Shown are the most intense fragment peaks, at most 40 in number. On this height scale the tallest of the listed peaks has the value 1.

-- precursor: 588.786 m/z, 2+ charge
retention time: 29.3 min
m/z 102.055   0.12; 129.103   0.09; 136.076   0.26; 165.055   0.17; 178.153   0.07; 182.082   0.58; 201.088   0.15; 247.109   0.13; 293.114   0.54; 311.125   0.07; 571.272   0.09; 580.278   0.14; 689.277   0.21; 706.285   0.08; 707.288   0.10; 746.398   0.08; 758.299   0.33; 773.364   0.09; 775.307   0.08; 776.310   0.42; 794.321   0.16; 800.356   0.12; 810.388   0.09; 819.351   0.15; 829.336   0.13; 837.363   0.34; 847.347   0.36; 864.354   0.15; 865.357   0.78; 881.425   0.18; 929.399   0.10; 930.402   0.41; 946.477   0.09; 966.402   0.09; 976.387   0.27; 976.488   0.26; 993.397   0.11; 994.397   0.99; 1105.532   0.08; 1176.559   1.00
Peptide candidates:
1. AETESHIYRA 90%
Modifications: none
Molecular formula: C50H77N15O18
Monoisotopic mass: 1175.5571 Da
Share of listed intensity explained: 22%
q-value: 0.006
Protein: Transmembrane reductase CYB561D2 (CYB561D2, O14569)
Protein positions: 5-14
Species: Homo sapiens
Measured neutral mass: 1175.557 Da
Residues whose order the peaks leave open: T3-E4, S5-A10
Marked peaks: y6 (746.398), y8 (976.488), y9 (1105.532), b2 (201.088), precursor-NH3 2+ (580.278), precursor (1176.559), E immonium (102.055), Y immonium (136.076)

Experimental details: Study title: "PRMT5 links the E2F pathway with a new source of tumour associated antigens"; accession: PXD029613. The sample was obtained from Homo sapiens. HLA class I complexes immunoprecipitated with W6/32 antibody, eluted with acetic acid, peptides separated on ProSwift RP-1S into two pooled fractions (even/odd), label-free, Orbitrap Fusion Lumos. The sample: strain: HCT116; material: colon cancer cells. Protease treatment was omitted before the peptides were measured. Which instrument? Orbitrap Fusion Lumos.